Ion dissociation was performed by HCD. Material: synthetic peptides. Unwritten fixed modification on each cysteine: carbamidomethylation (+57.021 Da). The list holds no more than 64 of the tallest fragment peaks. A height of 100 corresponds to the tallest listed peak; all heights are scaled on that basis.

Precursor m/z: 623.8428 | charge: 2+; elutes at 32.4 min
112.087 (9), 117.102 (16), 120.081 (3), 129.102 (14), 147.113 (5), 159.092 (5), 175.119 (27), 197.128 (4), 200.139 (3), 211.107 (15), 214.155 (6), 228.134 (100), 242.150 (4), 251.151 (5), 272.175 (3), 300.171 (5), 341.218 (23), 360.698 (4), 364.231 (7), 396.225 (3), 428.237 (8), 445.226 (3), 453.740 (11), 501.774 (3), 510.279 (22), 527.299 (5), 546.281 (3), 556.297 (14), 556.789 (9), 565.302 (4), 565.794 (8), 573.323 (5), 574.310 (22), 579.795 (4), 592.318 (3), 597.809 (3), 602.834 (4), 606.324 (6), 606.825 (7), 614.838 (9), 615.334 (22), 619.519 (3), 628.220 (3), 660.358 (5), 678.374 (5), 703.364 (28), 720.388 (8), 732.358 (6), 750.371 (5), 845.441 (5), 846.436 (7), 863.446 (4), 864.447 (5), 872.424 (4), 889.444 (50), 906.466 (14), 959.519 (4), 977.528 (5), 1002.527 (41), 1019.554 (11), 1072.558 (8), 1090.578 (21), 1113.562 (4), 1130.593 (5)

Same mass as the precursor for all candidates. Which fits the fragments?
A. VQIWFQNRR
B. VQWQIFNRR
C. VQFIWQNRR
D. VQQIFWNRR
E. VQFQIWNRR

Choice A (VQIWFQNRR). Matched fragment ions of the b and y series: 13 for A, 6 for B, 7 for C, 6 for D and 6 for E.

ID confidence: 0.99
Ion assignments:
- y1, 175.119
- y4, 573.323
- y5, 720.388
- y5²⁺, 360.698
- y6, 906.466
- y6²⁺, 453.740
- y7, 1019.554
- y7²⁺, 510.279
- y8²⁺, 574.310
- b2, 228.134
- b3, 341.218
- b4, 527.299
- b8, 1072.558
- y3-NH3, 428.237
- y4-NH3, 556.297
- y5-NH3, 703.364
- y6-NH3, 889.444
- y6-NH3²⁺, 445.226
- y7-NH3, 1002.527
- y8-NH3, 1130.593
- y8-NH3²⁺, 565.794
- b2-NH3, 211.107
- a2, 200.139
- precursor-H2O²⁺, 614.838
- precursor-NH3²⁺, 615.334
- internal-QI-CO, 214.155
- internal-QI, 242.150
- internal-IW-CO, 272.175
- internal-IW, 300.171
- internal-FQNR, 546.281
- imm(R-NH3), 112.087
- imm(F), 120.081
- imm(W), 159.092